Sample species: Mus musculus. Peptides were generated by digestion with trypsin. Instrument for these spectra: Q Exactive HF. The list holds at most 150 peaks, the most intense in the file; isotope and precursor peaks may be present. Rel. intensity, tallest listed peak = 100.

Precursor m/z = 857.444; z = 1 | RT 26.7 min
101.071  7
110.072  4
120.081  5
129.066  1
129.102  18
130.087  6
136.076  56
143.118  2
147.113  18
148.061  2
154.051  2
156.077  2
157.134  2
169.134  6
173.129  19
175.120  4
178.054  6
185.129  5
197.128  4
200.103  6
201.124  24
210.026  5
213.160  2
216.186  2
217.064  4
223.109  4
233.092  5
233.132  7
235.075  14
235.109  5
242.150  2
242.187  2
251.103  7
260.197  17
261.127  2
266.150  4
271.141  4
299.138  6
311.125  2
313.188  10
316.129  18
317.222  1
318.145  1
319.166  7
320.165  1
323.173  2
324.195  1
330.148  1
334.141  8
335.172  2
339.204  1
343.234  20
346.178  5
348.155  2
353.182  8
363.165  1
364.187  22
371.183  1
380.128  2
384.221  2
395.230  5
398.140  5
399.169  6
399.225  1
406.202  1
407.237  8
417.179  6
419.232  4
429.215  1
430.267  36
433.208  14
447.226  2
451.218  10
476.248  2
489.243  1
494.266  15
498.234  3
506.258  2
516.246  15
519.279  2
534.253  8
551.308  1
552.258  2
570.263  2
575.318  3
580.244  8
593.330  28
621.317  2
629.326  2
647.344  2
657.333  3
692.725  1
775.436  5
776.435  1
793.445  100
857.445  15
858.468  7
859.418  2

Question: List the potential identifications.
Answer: {"SLYSM(+15.99)IK": "near certain"}

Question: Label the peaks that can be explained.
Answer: 147.11 = y1 +K | 260.20 = y2 +I | 407.24 = y3 +M(+15.99) | 494.27 = y4 +S | 657.33 = y5 +Y | 201.12 = b2 +SL | 364.19 = b3 +Y | 451.22 = b4 +S | 129.10 = y1-H2O | 242.19 = y2-H2O | 343.23 = y3-CH4SO | 430.27 = y4-CH4SO | 593.33 = y5-CH4SO | 433.21 = b4-H2O | 534.25 = b5-CH4SO | 580.24 = b5-H2O | 647.34 = b6-CH4SO | 173.13 = a2 | 793.45 = precursor-CH4SO | 857.45 = precursor | 380.13 = internal-YSM(+15.99)-H2O | 398.14 = internal-YSM(+15.99) | 136.08 = imm(Y)

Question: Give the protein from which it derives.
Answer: Annexin A6 (Anxa6, P14824), residues 300 to 306; the same sequence is also encoded elsewhere (other genes: 2).

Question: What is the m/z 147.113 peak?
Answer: m/z 147.113 corresponds to y1, i.e. the last residue (K), charge 1+.

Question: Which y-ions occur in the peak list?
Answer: y1, y2, y3, y4 and y5.